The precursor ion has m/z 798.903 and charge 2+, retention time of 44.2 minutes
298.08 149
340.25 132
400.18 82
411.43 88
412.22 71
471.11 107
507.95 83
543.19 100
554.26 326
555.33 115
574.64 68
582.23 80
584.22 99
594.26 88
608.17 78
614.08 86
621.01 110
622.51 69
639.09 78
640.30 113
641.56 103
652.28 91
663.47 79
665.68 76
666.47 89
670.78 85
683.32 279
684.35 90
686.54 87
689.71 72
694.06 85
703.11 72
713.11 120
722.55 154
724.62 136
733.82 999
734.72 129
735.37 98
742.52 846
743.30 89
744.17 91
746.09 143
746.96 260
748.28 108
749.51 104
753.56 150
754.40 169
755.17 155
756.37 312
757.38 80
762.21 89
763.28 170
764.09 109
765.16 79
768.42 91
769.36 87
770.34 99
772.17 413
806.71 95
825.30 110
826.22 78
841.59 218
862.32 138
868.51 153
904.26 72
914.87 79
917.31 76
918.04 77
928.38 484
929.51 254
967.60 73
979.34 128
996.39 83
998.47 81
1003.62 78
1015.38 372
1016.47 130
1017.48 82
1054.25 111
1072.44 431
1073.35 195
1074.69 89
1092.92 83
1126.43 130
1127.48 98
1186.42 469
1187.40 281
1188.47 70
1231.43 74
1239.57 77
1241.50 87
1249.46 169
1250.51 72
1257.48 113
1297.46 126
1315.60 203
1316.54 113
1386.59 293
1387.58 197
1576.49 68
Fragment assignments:
y_3	340.25
y_5	554.26
y_5 isotope	555.33
b_6	582.23
b_7-17	652.28
y_6	683.32
y_6 isotope	684.35
y_15^2+	742.52
y_7	754.40
b_8	756.37
b_8 isotope	757.38
b_9-18	825.30
y_9	928.38
y_9 isotope	929.51
y_10-17	998.47
y_10	1015.38
y_10 isotope	1016.47
y_11	1072.44
y_11 isotope	1073.35
b_12-18	1126.43
b_12-18 isotope	1127.48
y_12	1186.42
y_12 isotope	1187.40
b_13-18	1239.57
b_13	1257.48
y_13	1315.60
y_13 isotope	1316.54
y_14	1386.59
y_14 isotope	1387.58
Best match: LPAENGSSSAETLNAK(+8.01) [secure]
Monoisotopic mass: 1595.7882 Da; Bond coverage: 12 of 15; Source protein: Myosin light chain kinase, smooth muscle (MYLK, Q15746); Protein's organism: Homo sapiens; Precursor neutral mass: 1595.791 Da

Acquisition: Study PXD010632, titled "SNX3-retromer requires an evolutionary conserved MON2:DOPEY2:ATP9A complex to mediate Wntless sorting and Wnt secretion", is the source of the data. The sample originates from Homo sapiens. Conditions of this sample: strain: RPE-1; material: cell lysate; extract: GFP nanotrap immunoprecipitation; silac channels: GFP (light), GFP-SNX3 (medium), GFP-SNX12 (heavy). The digest was prepared with trypsin. Note that the data were acquired on LTQ Orbitrap Velos with CID fragmentation. Fragment masses are of low resolution, good to about 0.5 m/z.